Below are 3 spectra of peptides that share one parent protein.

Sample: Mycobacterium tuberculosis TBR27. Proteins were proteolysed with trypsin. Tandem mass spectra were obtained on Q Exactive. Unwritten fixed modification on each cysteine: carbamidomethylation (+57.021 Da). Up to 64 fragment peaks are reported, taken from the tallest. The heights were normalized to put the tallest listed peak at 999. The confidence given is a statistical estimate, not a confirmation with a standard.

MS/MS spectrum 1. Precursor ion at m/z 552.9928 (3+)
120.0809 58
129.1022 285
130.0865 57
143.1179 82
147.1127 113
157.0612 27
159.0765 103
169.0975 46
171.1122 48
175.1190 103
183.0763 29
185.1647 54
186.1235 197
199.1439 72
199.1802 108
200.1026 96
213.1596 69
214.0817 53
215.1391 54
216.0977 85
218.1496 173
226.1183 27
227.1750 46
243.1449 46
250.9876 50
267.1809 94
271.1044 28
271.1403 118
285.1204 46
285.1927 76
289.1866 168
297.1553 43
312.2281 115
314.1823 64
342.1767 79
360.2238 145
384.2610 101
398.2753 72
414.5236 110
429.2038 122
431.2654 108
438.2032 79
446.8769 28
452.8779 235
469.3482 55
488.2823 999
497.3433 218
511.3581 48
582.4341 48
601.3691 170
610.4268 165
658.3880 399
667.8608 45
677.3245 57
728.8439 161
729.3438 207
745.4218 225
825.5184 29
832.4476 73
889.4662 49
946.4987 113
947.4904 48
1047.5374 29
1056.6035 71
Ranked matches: {"GKVVLITGGSSGIGAAAAK": "99%"}
Assignments:
  129.10 y1-H2O+
  130.09 y1-NH3+
  143.12 int(GI-CO)
  147.11 y1+
  159.08 int(TG)
  169.10 b2-NH3+
  171.11 int(GI)
  185.16 int(VL-CO)
  186.12 b2+
  199.14 int(VV)
  199.18 int(LI-CO)
  200.10 int(GAA)
  213.16 int(VL)
  215.14 int(IT)
  216.10 int(TGG)
  218.15 y2+
  227.18 int(LI)
  267.18 b3-H2O+
  271.14 int(GAAA)
  285.19 b3+
  289.19 y3+
  312.23 int(VVL)
  360.22 y4+
  384.26 b4+
  431.27 y5+
  469.35 a5+
  488.28 y6+
  497.34 b5+
  582.43 a6+
  601.37 y7+
  610.43 b6+
  658.39 y8+
  745.42 y9+
  825.52 b9+
  832.45 y10+
  889.47 y11+
  946.50 y12+
  947.49 y12+ M+1
  1047.54 y13+
  1056.60 b12+

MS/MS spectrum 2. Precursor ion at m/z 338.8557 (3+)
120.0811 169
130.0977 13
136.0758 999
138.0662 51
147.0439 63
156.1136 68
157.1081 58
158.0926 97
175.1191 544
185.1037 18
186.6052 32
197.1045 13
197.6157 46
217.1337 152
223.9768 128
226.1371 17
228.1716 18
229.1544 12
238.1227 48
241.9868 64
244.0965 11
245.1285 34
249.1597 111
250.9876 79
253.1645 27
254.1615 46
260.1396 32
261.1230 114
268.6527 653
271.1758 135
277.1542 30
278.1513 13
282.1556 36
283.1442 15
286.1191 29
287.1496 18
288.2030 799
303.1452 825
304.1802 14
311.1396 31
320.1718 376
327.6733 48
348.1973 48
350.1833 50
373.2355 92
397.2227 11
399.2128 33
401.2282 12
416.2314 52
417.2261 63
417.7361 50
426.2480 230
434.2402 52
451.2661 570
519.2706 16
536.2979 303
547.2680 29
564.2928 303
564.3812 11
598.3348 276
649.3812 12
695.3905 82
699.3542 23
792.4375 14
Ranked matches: {"YRPFYLR": "99%"}
Assignments:
  120.08 imm F
  136.08 imm Y
  157.11 y1-H2O+
  158.09 y1-NH3+
  175.12 y1+
  217.13 int(PF-CO)
  226.14 y3++
  245.13 int(PF)
  249.16 int(YL-CO)
  254.16 int(RP)
  271.18 y2-NH3+
  277.15 int(YL)
  283.14 int(FY-CO)
  288.20 y2+
  303.15 b2-NH3+
  311.14 int(FY)
  320.17 b2+
  348.20 y5++
  399.21 b3-H2O+
  401.23 int(RPF)
  417.23 b3+
  417.74 y6-NH3++
  426.25 y6++
  434.24 y3-NH3+
  451.27 y3+
  536.30 a4+
  547.27 b4-NH3+
  564.29 b4+
  598.33 y4+
  695.39 y5+

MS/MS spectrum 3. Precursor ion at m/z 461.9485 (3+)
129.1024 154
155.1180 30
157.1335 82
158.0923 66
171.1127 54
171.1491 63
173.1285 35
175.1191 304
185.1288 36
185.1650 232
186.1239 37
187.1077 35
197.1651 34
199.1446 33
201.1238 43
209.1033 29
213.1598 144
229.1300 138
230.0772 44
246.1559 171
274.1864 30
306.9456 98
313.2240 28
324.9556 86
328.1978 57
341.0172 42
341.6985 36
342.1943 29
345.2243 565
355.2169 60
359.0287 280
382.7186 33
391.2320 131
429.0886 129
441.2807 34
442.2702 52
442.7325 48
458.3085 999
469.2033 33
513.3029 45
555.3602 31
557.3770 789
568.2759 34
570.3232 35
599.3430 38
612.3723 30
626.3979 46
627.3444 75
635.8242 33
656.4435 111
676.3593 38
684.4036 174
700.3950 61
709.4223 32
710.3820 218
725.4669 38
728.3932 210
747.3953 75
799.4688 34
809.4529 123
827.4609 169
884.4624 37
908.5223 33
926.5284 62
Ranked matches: {"KIAEAGGTVVLVAR": "99%"}
Assignments:
  157.13 int(IA-CO)
  158.09 y1-NH3+
  171.11 int(VA)
  171.15 int(VV-CO)
  173.13 int(TV-CO)
  175.12 y1+
  185.13 int(IA)
  185.17 int(VL-CO)
  199.14 int(VV)
  201.12 int(TV)
  213.16 int(VL)
  229.13 y2-NH3+
  246.16 y2+
  313.22 b3+
  328.20 y3-NH3+
  345.22 y3+
  441.28 y4-NH3+
  442.27 b4+
  458.31 y4+
  513.30 b5+
  557.38 y5+
  570.32 b6+
  599.34 a7+
  627.34 b7+
  656.44 y6+
  700.40 a8+
  710.38 b8-H2O+
  728.39 b8+
  799.47 a9+
  809.45 b9-H2O+
  827.46 b9+
  908.52 b10-H2O+
  926.53 b10+

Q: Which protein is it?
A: Uncharacterized oxidoreductase Rv1543 (Rv1543, P9WGS1).

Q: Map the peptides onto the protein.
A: YRPFYLR (30-36), GKVVLITGGSSGIGAAAAK (53-71), KIAEAGGTVVLVAR (72-85).

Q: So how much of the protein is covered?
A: Coverage by residue: 40 of 341 (12%).